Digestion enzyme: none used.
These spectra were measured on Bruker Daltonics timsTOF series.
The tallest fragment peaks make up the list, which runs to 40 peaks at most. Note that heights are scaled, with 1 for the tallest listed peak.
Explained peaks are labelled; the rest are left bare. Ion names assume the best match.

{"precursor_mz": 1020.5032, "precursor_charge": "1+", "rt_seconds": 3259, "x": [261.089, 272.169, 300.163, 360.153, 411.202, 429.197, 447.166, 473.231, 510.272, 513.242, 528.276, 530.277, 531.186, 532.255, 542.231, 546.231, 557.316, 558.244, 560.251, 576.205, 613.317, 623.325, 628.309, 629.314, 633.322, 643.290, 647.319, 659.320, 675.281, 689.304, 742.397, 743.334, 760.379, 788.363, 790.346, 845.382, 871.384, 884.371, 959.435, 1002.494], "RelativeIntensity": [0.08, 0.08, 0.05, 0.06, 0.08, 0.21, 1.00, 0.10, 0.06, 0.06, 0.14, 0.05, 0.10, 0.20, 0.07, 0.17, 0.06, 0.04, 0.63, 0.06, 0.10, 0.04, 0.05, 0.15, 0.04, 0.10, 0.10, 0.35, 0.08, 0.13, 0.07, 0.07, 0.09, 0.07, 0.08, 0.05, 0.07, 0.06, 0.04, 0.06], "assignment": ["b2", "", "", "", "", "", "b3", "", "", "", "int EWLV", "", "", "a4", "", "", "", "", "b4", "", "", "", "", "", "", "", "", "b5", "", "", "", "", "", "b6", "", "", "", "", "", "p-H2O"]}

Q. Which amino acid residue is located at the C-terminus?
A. Leucine or isoleucine, symbol L/I.

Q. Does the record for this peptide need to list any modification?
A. Nope.

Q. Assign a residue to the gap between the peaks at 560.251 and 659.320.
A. The residue matching the gap of 99.069 is valine (V), residue mass 99.068.

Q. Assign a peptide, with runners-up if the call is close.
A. MEWLVETL (very high, 98%)

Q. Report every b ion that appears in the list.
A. b2, b3, b4, b5 and b6.